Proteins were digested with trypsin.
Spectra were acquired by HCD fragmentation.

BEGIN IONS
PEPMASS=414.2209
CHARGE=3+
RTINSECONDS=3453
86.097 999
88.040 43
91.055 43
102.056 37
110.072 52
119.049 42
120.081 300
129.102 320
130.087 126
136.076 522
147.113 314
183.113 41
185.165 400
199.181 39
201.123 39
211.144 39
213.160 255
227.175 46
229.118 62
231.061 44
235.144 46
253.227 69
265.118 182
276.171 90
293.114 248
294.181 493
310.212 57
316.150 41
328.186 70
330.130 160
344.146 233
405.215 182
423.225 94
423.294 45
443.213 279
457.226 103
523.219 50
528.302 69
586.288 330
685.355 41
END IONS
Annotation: 147.113 y1 +K; 294.181 y2 +F; 423.225 y3 +E; 586.288 y4 +Y; 685.355 y5 +V; 213.160 b2 +LV; 328.186 b3 +D; 443.213 b4 +D; 129.102 y1-H2O; 130.087 y1-NH3; 276.171 y2-H2O; 405.215 y3-H2O; 185.165 a2; 201.123 internal-DL-CO; 229.118 internal-DL; 231.061 internal-DD; 265.118 internal-YE-CO; 293.114 internal-YE; 330.130 internal-VDD; 344.146 internal-DDL; 86.097 imm. L/I; 88.040 imm. D; 102.056 imm. E; 120.081 imm. F; 136.076 imm. Y
Peptide call: LVDDLVYEFK (0.99)
Mods: none; Formula: C59H89N11O18; Bond coverage: 8 of 9; Observed mass: 1239.641 Da; Order not fixed by the main ion series: L1-V2